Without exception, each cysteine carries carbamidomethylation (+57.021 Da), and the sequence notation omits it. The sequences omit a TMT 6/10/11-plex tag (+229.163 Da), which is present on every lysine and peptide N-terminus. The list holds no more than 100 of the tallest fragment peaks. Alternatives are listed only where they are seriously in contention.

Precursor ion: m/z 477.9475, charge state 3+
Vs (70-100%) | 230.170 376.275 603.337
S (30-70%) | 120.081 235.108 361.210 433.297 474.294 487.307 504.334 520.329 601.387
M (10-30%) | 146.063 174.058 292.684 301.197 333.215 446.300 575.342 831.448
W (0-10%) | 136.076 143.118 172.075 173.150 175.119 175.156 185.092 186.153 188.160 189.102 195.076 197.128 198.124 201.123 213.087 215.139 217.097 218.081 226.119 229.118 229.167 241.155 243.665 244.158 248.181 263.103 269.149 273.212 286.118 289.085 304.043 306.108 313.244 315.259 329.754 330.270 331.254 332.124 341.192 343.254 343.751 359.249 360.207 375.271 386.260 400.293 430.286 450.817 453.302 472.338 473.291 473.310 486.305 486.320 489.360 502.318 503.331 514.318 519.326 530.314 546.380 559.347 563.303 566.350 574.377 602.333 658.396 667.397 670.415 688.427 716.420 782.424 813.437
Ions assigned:
y1 +K	376.275
y2 +Q	504.334
y3 +P	601.387
y3++	301.197
b1 +M	361.210
b2 +L	474.294
b3 +E	603.337
b4 +I	716.420
b5 +D	831.448
y1-NH3	359.249
y2-H2O	486.320
y2-NH3	487.307
y2-NH3++	244.158
y3-NH3++	292.684
b5-H2O	813.437
a1	333.215
a2	446.300
a3	575.342
a4	688.427
int DP-CO	185.092
int PQ-CO	198.124
int ID-CO	201.123
int DP	213.087
int PQ	226.119
int ID	229.118
intact tag	230.170
Best match: MLEIDPQK, probability 0.99
Modifications: only the fixed ones; Elemental formula: C58[13C]8H112N12[15N]2O18S; Theoretical neutral mass: 1430.8209 Da; Bonds covered: 7 of 7; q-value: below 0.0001; Observed mass: 1430.821 Da; Order not fixed by the main ion series: none

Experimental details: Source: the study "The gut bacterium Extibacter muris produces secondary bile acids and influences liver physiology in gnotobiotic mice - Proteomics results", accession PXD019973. The sample material stems from Mus musculus. Sample details: material: liver. Cleaved with trypsin. For these measurements the instrument was Q Exactive HF.